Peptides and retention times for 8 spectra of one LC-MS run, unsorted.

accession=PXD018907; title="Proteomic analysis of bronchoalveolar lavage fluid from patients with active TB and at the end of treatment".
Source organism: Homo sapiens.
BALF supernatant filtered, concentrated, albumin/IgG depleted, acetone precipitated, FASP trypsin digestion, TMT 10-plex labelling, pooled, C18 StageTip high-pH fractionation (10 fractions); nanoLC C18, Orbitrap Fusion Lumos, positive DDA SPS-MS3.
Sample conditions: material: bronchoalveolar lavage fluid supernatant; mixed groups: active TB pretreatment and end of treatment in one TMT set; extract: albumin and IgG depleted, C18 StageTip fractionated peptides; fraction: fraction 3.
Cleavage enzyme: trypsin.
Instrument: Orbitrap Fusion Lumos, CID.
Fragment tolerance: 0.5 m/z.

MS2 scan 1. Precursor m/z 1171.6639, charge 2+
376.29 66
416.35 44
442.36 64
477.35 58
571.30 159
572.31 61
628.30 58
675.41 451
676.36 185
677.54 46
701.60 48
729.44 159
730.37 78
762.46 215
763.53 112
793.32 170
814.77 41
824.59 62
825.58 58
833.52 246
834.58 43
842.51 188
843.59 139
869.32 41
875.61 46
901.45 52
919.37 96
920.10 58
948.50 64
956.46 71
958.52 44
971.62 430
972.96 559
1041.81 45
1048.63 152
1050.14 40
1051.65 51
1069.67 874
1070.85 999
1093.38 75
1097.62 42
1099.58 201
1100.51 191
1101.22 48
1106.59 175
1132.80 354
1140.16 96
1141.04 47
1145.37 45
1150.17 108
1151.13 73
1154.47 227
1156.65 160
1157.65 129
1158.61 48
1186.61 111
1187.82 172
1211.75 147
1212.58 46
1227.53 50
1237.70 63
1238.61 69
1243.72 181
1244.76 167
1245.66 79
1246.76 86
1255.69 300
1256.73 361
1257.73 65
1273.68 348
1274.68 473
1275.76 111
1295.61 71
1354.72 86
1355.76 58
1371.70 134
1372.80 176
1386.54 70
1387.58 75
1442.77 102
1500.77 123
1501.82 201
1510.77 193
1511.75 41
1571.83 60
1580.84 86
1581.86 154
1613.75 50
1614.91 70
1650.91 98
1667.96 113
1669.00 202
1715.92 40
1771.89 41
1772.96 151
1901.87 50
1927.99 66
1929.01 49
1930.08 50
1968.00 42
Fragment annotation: y1 (376.29) | b2 (442.36) | y2 (477.35) | b3 (571.30) | b3 isotope (572.31) | b4 (628.30) | y4 (675.41) | y4 isotope (676.36) | b5 (729.44) | b5 isotope (730.37) | y5 (762.46) | y5 isotope (763.53) | b6-H2O (824.59) | b6 (842.51) | y6 (875.61) | b7 (971.62) | y8-H2O (1051.65) | y8 (1069.67) | b8 (1099.58) | y9 (1156.65) | y9 isotope (1157.65) | b9 (1186.61) | y10 (1243.72) | y10 isotope (1244.76) | b10-H2O (1255.69) | b10-NH3 (1256.73) | b10-NH3 isotope (1257.73) | b10 (1273.68) | y11-NH3 (1354.72) | y11-NH3 isotope (1355.76) | y11 (1371.70) | y12 (1500.77) | b13 (1580.84) | y13 (1613.75) | b14-NH3 (1650.91) | b14 (1667.96) | y15 (1771.89)
Interpretation: (tmt)-VLEGTIEQSSPPLSPTTK(tmt) (99%)
RT (min): 77.6

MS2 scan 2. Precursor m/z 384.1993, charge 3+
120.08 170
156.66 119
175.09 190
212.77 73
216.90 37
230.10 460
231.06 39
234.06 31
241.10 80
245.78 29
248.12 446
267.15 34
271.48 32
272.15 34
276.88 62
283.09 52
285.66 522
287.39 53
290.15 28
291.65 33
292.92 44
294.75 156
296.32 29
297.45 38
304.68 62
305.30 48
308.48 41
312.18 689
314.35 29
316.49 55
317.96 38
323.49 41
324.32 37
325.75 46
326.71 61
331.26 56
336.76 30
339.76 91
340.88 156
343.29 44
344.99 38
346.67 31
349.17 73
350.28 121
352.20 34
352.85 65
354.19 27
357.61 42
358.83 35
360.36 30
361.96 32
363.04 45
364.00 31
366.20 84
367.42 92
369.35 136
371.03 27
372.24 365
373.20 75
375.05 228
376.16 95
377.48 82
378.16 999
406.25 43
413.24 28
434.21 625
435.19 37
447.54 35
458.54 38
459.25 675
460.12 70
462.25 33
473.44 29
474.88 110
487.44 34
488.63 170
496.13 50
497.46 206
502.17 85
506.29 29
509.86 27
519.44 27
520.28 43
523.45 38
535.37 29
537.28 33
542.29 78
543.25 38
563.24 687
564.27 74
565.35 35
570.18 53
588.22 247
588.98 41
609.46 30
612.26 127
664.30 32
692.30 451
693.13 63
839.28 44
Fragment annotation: immonium F (120.08) | y2++ (156.66) | y1 (175.09) | y3++ (230.10) | y4++ (294.75) | y2 (312.18) | y5-H2O++ (350.28) | precursor-H2O+++ (378.16) | a2 (406.25) | b2 (434.21) | b2 isotope (435.19) | y3 (459.25) | y3 isotope (460.12) | b6++ (488.63) | b3 (563.24) | b3 isotope (564.27) | y4 (588.22) | b4 (692.30) | b4 isotope (693.13) | b5 (839.28)
Interpretation: (tmt)-GFEEFHR (98%)
RT (min): 43.9

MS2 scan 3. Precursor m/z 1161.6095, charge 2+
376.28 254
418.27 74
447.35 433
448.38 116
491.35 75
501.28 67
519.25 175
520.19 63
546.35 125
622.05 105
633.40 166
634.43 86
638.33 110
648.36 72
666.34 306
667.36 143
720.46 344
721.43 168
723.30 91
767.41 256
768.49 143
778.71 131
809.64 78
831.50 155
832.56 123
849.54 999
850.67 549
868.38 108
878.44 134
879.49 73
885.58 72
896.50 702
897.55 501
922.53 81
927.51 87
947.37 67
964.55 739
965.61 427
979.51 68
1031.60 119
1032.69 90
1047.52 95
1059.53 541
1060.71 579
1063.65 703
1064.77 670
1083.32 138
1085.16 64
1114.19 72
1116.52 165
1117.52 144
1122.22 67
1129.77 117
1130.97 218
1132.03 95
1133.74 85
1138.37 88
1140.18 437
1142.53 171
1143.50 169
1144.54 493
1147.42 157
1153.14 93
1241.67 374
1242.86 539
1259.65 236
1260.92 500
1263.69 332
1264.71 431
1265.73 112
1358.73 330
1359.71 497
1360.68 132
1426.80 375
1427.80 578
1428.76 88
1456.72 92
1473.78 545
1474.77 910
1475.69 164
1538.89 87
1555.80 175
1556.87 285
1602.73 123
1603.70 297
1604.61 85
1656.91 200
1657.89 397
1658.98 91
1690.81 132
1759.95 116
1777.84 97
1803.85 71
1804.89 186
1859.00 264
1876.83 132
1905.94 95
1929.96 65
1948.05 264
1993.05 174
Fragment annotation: y1 (376.28) | b2 (418.27) | y2 (447.35) | y2 isotope (448.38) | a3 (491.35) | b3-H2O (501.28) | b3 (519.25) | b3 isotope (520.19) | y3 (546.35) | y4 (633.40) | y4 isotope (634.43) | a4 (638.33) | b4-H2O (648.36) | b4 (666.34) | b4 isotope (667.36) | y5 (720.46) | y5 isotope (721.43) | b5 (767.41) | b5 isotope (768.49) | y12++ (778.71) | y6-H2O (831.50) | y6 (849.54) | y6 isotope (850.67) | b6-H2O (878.44) | b6 (896.50) | b6 isotope (897.55) | y7 (964.55) | y7 isotope (965.61) | a7 (1031.60) | b7 (1059.53) | y8 (1063.65) | b8-H2O (1142.53) | b9-H2O (1241.67) | b9 (1259.65) | y10 (1263.69) | b10 (1358.73) | y11 (1426.80) | b11 (1473.78) | y12 (1555.80) | b12 (1602.73) | y13 (1656.91) | y14 (1803.85) | b16-NH3 (1929.96)
Interpretation: (tmt)-TSTFTEYTVVDESSVAK(tmt) (99%)
RT (min): 77.1

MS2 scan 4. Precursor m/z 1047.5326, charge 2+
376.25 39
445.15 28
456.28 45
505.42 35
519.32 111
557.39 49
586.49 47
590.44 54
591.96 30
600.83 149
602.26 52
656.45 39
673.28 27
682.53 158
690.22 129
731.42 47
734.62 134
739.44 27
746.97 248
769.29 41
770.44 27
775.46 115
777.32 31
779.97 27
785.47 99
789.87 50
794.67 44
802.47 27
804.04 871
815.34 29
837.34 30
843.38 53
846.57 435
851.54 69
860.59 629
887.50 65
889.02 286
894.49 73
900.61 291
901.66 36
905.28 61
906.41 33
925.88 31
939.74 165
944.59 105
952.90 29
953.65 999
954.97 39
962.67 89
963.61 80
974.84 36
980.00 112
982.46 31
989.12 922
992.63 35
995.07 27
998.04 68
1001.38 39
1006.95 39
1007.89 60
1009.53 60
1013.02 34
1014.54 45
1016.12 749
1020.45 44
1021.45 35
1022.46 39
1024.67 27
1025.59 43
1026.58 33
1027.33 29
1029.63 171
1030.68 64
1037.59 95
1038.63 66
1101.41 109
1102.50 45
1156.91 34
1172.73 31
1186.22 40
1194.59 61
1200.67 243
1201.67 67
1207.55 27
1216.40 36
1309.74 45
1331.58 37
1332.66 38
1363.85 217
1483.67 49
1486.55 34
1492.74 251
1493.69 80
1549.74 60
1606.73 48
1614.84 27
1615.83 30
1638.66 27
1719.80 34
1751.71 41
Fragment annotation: b2 (456.28) | b3 (557.39) | b8++ (600.83) | y7 (602.26) | b4 (656.45) | b9++ (682.53) | y8 (731.42) | b10++ (746.97) | b11++ (775.46) | b5 (785.47) | b12++ (804.04) | b13++ (860.59) | b14++ (889.02) | y9 (894.49) | b6 (900.61) | b6 isotope (901.66) | b15-H2O++ (944.59) | b15++ (953.65) | b16-H2O++ (980.00) | b16++ (989.12) | a7 (1009.53) | b7 (1037.59) | y11 (1194.59) | b8 (1200.67) | b8 isotope (1201.67) | b9 (1363.85) | b10 (1492.74) | b10 isotope (1493.69) | b11 (1549.74) | b12 (1606.73) | y15 (1638.66) | b13 (1719.80)
Interpretation: (tmt)-ILTVEDHYYEGGIGEAV (99%)
RT (min): 87.6

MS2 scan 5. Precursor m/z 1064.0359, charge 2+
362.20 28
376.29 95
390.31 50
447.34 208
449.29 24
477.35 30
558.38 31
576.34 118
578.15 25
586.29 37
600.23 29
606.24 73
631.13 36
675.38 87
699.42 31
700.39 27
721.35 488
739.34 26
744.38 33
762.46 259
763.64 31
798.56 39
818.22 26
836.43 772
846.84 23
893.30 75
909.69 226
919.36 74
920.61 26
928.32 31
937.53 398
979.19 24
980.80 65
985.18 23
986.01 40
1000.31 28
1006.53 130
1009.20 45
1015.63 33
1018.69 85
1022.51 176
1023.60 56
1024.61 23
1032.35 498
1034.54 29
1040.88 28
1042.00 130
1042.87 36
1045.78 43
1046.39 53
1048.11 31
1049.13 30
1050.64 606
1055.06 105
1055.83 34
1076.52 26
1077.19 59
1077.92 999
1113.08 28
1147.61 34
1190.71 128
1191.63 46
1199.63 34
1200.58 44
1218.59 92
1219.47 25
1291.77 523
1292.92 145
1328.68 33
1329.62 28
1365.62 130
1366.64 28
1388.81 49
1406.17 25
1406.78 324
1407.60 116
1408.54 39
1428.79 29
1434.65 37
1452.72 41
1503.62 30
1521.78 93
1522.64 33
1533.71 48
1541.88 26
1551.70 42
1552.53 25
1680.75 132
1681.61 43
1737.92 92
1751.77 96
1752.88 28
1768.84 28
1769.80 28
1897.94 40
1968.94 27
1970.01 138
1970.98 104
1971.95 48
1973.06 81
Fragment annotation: a1 (362.20) | y1 (376.29) | b1 (390.31) | y2 (447.34) | a2 (449.29) | b2 (477.35) | y3-H2O (558.38) | y3 (576.34) | b3 (606.24) | y4 (675.38) | b4 (721.35) | y5-H2O (744.38) | y5 (762.46) | y5 isotope (763.64) | b5 (836.43) | y6 (909.69) | b6-H2O (919.36) | b6 (937.53) | a7 (1022.51) | b7 (1050.64) | precursor-H2O++ (1055.06) | b8 (1147.61) | y9 (1190.71) | y9 isotope (1191.63) | b9-H2O (1200.58) | b9 (1218.59) | b9 isotope (1219.47) | y10 (1291.77) | y10 isotope (1292.92) | b10 (1365.62) | b10 isotope (1366.64) | y11-H2O (1388.81) | y11 (1406.78) | y11 isotope (1407.60) | b11-H2O (1434.65) | b11 (1452.72) | y12 (1521.78) | y12 isotope (1522.64) | b12-H2O (1533.71) | b12 (1551.70) | b12 isotope (1552.53) | b13 (1680.75) | b13 isotope (1681.61) | y14 (1737.92) | b14 (1751.77) | b14 isotope (1752.88)
Interpretation: (tmt)-C(cam)SEDDTLPAFSVEAK(tmt) (99%)
RT (min): 78.0

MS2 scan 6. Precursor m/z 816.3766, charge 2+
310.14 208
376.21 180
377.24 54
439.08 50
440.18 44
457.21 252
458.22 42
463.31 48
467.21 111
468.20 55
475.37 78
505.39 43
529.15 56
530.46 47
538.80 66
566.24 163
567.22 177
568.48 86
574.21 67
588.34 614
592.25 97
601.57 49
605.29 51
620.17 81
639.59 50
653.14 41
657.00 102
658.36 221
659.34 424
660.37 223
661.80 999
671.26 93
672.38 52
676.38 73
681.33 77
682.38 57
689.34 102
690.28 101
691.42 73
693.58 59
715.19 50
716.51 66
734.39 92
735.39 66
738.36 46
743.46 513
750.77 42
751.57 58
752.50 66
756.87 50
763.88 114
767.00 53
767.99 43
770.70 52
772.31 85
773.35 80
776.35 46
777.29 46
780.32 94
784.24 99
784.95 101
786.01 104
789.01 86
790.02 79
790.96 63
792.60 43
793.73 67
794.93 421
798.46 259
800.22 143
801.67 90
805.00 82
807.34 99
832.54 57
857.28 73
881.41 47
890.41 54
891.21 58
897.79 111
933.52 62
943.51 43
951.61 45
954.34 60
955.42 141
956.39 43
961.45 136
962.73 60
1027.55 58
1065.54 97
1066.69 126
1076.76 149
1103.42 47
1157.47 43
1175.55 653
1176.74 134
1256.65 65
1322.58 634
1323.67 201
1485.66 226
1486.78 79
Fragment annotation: y2 (310.14) | y3 (457.21) | b3 (605.29) | y5 (671.26) | y5 isotope (672.38) | y6 (800.22) | precursor-H2O++ (807.34) | b5 (832.54) | b6-H2O (943.51) | b6 (961.45) | y8 (1027.55) | b8-H2O (1157.47) | b8 (1175.55) | b8 isotope (1176.74) | b9 (1322.58) | b9 isotope (1323.67) | b10 (1485.66) | b10 isotope (1486.78)
Interpretation: (tmt)-DMENLEDVFYQ (99%)
RT (min): 104.2

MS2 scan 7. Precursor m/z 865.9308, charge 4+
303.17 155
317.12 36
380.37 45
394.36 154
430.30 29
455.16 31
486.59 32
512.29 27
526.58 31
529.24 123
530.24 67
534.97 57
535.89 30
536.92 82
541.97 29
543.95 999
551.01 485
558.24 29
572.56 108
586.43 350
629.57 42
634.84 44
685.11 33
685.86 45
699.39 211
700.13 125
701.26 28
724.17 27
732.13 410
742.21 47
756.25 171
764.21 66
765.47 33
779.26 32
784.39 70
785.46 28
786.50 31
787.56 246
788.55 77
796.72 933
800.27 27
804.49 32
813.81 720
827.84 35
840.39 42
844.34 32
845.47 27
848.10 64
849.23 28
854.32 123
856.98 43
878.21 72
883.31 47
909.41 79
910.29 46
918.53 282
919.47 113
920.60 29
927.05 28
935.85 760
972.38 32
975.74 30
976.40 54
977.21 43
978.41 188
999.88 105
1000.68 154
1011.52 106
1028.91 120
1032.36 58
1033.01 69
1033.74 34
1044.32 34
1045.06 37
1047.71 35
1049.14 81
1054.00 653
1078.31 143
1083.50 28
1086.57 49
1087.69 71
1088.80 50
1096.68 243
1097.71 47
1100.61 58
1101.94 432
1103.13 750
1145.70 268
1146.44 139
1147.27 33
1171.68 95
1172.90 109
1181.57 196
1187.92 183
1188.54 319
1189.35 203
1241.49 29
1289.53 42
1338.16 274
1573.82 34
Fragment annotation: y2 (303.17) | b1 (317.12) | b3++ (394.36) | b2 (430.30) | y4-NH3 (512.29) | y4 (529.24) | y8++ (543.95) | b6++ (551.01) | b7++ (586.43) | b9++ (699.39) | y12++ or y18+++ (732.13) | b10++ (756.25) | b3 (787.56) | b3 isotope (788.55) | y13++ (796.72) | b11++ (813.81) | y15++ (918.53) | b13++ (935.85) | b22+++ (978.41) | b14++ (999.88) | y24+++ (1011.52) | b15++ (1028.91) | y25+++ (1049.14) | b24+++ (1054.00) | y8 (1086.57) | b6 (1100.61) | b16++ (1101.94) | y19++ (1145.70) | b7 (1171.68) | b18++ (1188.54)
Interpretation: (tmt)-SLK(tmt)PSEAPELDEDEGFGDWSQRPEQR (99%)
RT (min): 70.5

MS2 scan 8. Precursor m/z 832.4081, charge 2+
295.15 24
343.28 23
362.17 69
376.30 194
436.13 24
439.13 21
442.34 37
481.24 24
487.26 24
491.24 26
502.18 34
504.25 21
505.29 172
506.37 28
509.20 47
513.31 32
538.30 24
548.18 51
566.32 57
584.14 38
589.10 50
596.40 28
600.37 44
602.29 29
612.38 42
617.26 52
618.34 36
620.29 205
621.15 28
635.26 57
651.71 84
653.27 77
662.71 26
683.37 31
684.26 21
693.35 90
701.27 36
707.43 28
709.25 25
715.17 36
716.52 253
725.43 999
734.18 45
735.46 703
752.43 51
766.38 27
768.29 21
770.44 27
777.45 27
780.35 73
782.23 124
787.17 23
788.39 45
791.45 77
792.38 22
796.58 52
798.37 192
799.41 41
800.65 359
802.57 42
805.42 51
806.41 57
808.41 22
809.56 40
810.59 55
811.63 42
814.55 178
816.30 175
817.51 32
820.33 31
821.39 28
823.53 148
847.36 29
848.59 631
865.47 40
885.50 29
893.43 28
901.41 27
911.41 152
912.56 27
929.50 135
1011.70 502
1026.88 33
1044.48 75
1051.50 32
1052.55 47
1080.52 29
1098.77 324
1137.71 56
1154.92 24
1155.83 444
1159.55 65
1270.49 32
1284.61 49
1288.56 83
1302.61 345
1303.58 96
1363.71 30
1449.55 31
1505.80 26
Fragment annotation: b3 (362.17) | y1 (376.30) | a4 (481.24) | b4-H2O (491.24) | y2 (505.29) | b4 (509.20) | a5 (538.30) | b5-H2O (548.18) | b5 (566.32) | y3 (620.29) | y3 isotope (621.15) | b6-H2O (635.26) | y9++ (651.71) | b6 (653.27) | y10-H2O++ (716.52) | y10++ (725.43) | y4 (735.46) | y11++ (782.23) | b7-H2O (798.37) | b7-H2O isotope (799.41) | b7 (816.30) | precursor-H2O++ (823.53) | y5 (848.59) | b8-H2O (911.41) | b8-H2O isotope (912.56) | b8 (929.50) | y6 (1011.70) | b9 (1044.48) | y7-H2O (1080.52) | y7 (1098.77) | y8 (1155.83) | b10 (1159.55) | b11-H2O (1270.49) | y9-H2O (1284.61) | b11 (1288.56) | y9 (1302.61) | y9 isotope (1303.58)
Interpretation: TLM(ox)FGSYLDDEK(tmt) (99%)
RT (min): 74.9